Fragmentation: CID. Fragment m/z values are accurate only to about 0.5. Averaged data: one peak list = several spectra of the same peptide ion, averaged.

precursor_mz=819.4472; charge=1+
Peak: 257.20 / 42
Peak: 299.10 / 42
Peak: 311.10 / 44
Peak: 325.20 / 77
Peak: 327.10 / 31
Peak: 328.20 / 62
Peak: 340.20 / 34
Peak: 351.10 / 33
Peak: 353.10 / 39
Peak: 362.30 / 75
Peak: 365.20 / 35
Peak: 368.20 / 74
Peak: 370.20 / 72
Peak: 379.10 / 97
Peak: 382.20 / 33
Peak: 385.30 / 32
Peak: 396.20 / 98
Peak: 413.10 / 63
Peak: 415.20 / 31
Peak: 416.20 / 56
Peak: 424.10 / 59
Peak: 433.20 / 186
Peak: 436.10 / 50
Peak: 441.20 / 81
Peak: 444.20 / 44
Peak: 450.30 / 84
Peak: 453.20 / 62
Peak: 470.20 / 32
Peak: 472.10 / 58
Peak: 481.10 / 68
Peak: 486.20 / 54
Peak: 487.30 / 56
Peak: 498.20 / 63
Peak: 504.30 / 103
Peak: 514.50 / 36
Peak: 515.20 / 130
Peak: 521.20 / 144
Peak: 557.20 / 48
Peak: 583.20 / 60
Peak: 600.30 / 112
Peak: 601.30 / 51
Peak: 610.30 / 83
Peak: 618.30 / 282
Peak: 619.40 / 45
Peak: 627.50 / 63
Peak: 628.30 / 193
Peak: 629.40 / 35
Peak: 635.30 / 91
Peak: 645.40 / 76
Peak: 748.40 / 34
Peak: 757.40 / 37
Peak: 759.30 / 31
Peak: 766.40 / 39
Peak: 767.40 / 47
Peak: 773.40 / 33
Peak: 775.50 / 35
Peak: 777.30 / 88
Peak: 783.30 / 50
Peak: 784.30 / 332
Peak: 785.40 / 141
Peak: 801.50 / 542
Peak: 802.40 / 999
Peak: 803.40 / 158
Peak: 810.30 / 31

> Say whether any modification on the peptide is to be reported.
No modification to report.

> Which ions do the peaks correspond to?
- y3 +GFR, 379.10
- y4 +A, 450.30
- y5 +A, 521.20
- y6 +N, 635.30
- b5, 441.20
- y4-NH3, 433.20
- y6-NH3, 618.30
- prec-H2O, 801.50
- prec-NH3, 802.40
- y6-NH3 M+1, 619.40

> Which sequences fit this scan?
ALNAAGFR [0.99]

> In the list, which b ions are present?
b5.

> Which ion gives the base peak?
m/z 802.40 is prec-NH3: the whole peptide after loss of ammonia.

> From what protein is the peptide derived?
Small ribosomal subunit protein uS11 (rpsK, P0A7R9), residues 99 to 106.